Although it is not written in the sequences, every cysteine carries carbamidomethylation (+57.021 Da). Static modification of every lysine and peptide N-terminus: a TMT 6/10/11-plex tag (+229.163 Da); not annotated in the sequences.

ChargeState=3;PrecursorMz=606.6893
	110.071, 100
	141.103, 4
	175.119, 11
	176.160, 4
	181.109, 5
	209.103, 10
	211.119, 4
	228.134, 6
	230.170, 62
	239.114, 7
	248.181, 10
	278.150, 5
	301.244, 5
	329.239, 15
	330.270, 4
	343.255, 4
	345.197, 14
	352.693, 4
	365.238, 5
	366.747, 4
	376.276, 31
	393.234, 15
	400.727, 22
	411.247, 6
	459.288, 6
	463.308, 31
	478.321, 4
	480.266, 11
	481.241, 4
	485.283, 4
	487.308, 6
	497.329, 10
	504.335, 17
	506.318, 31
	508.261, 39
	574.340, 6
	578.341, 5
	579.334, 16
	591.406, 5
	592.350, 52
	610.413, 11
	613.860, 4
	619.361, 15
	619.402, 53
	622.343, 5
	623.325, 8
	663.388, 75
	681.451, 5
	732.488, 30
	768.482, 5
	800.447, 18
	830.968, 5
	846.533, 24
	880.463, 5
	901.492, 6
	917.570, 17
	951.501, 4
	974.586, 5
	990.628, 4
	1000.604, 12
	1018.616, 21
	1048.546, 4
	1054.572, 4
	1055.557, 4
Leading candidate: YLILNATHAESK - firm, 99%
Molecular formula: C77[13C]8H138N18[15N]2O23; Matched intensity: 70%; Measured neutral mass: 1817.046 Da
Peak assignments:
	110.071, 100 [imm H]
	141.103, 4 [n/a]
	175.119, 11 [n/a]
	176.160, 4 [n/a]
	181.109, 5 [HA-28 internal]
	209.103, 10 [HA internal]
	211.119, 4 [TH-28 internal]
	228.134, 6 [LN internal]
	230.170, 62 [cleaved tag]
	239.114, 7 [TH internal]
	248.181, 10 [n/a]
	278.150, 5 [n/a]
	301.244, 5 [n/a]
	329.239, 15 [n/a]
	330.270, 4 [n/a]
	343.255, 4 [n/a]
	345.197, 14 [n/a]
	352.693, 4 [n/a]
	365.238, 5 [a1]
	366.747, 4 [n/a]
	376.276, 31 [y1]
	393.234, 15 [b1]
	400.727, 22 [y5(2+)]
	411.247, 6 [n/a]
	459.288, 6 [n/a]
	463.308, 31 [y2]
	478.321, 4 [a2]
	480.266, 11 [n/a]
	481.241, 4 [n/a]
	485.283, 4 [n/a]
	487.308, 6 [n/a]
	497.329, 10 [n/a]
	504.335, 17 [n/a]
	506.318, 31 [b2]
	508.261, 39 [n/a]
	574.340, 6 [y3-18]
	578.341, 5 [b8(2+)]
	579.334, 16 [n/a]
	591.406, 5 [a3]
	592.350, 52 [y3]
	610.413, 11 [n/a]
	613.860, 4 [b9(2+)]
	619.361, 15 [n/a]
	619.402, 53 [b3]
	622.343, 5 [n/a]
	623.325, 8 [n/a]
	663.388, 75 [y4]
	681.451, 5 [n/a]
	732.488, 30 [b4]
	768.482, 5 [n/a]
	800.447, 18 [y5]
	830.968, 5 [n/a]
	846.533, 24 [b5]
	880.463, 5 [n/a]
	901.492, 6 [y6]
	917.570, 17 [b6]
	951.501, 4 [n/a]
	974.586, 5 [n/a]
	990.628, 4 [n/a]
	1000.604, 12 [b7-18]
	1018.616, 21 [b7]
	1048.546, 4 [n/a]
	1054.572, 4 [n/a]
	1055.557, 4 [n/a]

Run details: Material from Rattus norvegicus was analysed. The sample: strain: INS-1E; material: cell lysate; medium: Krebs-Ringer bicarbonate HEPES buffer; multiplexed conditions: high glucose 16.7 mM and low glucose 2.5 mM at 5, 30 and 60 min. Proteins were digested with trypsin. The spectra were recorded on LTQ Orbitrap Elite.